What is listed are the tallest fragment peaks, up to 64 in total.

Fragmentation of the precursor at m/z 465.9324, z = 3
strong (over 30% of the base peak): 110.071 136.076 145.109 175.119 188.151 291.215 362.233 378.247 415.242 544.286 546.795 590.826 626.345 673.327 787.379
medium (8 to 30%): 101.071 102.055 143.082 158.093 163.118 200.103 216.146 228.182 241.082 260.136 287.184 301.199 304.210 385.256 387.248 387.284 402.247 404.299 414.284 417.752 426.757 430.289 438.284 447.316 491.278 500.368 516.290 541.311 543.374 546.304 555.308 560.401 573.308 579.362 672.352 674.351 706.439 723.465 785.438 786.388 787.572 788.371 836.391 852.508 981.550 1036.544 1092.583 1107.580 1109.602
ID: [iTRAQ4plex]-AAQEEYIK[iTRAQ4plex]R [very strong, 99%]
PTMs: an iTRAQ 4-plex tag on the N-terminus and an iTRAQ 4-plex tag on K8; Backbone bonds with an ion: 8 of 8; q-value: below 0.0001
Assignments: 175.12 -> y(1) | 447.32 -> y(2) | 560.40 -> y(3) | 723.47 -> y(4) | 362.23 -> y(4)++ | 852.51 -> y(5) | 426.76 -> y(5)++ | 981.55 -> y(6) | 491.28 -> y(6)++ | 1109.60 -> y(7) | 555.31 -> y(7)++ | 590.83 -> y(8)++ | 216.15 -> b(1) | 287.18 -> b(2) | 415.24 -> b(3) | 544.29 -> b(4) | 673.33 -> b(5) | 836.39 -> b(6) | 158.09 -> y(1)-NH3 | 430.29 -> y(2)-NH3 | 543.37 -> y(3)-NH3 | 706.44 -> y(4)-NH3 | 417.75 -> y(5)-H2O++ | 1092.58 -> y(7)-NH3 | 546.30 -> y(7)-H2O++ | 546.80 -> y(7)-NH3++ | 188.15 -> a(1) | 387.25 -> a(3) | 516.29 -> a(4) | 200.10 -> int. AQ | 101.07 -> Q immonium | 102.06 -> E immonium | 136.08 -> Y immonium | 145.11 -> cleaved tag

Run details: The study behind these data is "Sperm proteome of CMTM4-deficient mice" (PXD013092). organism=Mus musculus. Conditions of this sample: material: sperm; itraq mix: Cmtm4 knockout and wild type. The digesting enzyme was trypsin. Recorded on Q Exactive.